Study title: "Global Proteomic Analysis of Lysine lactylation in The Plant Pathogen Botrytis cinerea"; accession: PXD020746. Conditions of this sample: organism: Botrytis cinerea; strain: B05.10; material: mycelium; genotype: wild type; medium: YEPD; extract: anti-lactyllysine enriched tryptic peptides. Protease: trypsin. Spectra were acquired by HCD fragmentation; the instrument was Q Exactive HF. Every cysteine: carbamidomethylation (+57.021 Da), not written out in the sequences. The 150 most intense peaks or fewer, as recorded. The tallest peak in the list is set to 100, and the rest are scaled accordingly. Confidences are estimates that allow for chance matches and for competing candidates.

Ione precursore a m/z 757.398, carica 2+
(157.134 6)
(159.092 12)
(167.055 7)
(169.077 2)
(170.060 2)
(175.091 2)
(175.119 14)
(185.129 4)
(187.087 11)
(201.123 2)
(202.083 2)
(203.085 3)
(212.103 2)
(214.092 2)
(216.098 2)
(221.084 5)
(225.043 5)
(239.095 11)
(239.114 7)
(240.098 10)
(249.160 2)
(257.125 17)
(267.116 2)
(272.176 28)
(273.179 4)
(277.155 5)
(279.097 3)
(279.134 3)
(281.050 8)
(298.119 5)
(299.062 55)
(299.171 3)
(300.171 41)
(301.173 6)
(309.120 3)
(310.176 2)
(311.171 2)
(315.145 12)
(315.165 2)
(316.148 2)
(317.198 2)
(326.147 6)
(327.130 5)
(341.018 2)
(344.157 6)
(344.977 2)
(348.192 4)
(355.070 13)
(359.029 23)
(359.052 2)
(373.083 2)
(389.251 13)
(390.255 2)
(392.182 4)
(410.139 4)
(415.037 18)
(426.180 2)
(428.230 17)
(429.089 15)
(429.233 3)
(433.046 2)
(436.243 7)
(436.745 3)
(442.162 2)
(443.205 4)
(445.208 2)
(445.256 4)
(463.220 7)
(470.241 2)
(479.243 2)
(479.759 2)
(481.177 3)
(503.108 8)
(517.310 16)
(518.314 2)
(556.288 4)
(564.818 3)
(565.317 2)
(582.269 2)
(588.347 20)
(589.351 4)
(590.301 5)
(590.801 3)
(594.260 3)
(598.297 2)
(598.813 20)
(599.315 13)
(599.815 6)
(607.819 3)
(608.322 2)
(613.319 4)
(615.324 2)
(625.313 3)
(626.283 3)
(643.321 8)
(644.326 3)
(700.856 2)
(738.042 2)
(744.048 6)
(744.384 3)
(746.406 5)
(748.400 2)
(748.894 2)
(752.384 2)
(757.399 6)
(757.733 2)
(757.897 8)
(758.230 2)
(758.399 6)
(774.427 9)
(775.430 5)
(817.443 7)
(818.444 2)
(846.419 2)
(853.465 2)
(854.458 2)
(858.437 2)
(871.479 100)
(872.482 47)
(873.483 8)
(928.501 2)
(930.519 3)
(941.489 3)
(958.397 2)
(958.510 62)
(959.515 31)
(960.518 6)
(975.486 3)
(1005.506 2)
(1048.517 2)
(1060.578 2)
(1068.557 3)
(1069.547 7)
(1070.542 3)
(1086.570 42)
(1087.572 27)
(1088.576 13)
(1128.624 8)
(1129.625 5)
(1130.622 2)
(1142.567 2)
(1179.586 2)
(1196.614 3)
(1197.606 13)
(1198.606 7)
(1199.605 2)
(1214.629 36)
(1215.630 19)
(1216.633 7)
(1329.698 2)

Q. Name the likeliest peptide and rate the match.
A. LWQQSPWAQK(+86.04)R
Probability: 0.90

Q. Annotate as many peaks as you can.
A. 871.479 y6, 958.510 y7, 872.482 y6 M+1, 1086.570 y8, 300.171 b2, 1214.629 y9, 959.515 y7 M+1, 272.176 a2, 1087.572 y8 M+1, 588.347 y4, 598.813 y9-H2O(2+), 1215.630 y9 M+1, 428.230 b3, 257.125 int. QQ, 517.310 y3, 175.119 y1, 1197.606 y9-NH3, 389.251 y2, 599.315 y9-H2O(2+) M+1, 1088.576 y8 M+2, 159.092 imm. W, 315.145 int. WQ, 774.427 y5, 643.321 b5, 873.483 y6 M+2, 757.897 precursor(2+) M+1, 1069.547 y8-NH3, 1198.606 y9-NH3 M+1, 1216.633 y9 M+2, 436.243 y6(2+), 301.173 b2 M+1, 960.518 y7 M+2, 599.815 y9-H2O(2+) M+2, 344.157 int. QQS, 326.147 int. QQS-H2O, 758.399 precursor(2+) M+2, 757.399 precursor(2+), 775.430 y5 M+1, 589.351 y4 M+1, 556.288 b4, 273.179 a2 M+1, 443.205 int. WQQ, 429.233 b3 M+1, 644.326 b5 M+1, 1068.557 y8-H2O, 941.489 y7-NH3, 1196.614 y9-H2O, 436.745 y6(2+) M+1, 625.313 b5-H2O, 1070.542 y8-NH3 M+1, 607.819 y9(2+), 518.314 y3 M+1, 608.322 y9(2+) M+1, 748.400 precursor-H2O(2+), 316.148 int. WQ M+1, 1199.605 y9-NH3 M+2, 216.098 int. QS, 390.255 y2 M+1, 479.759 y7(2+), 700.856 y10(2+), 615.324 a5

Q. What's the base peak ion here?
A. Ion y6 is the peak at m/z 871.479: the last 6 residues (PWAQKR), charge 1+.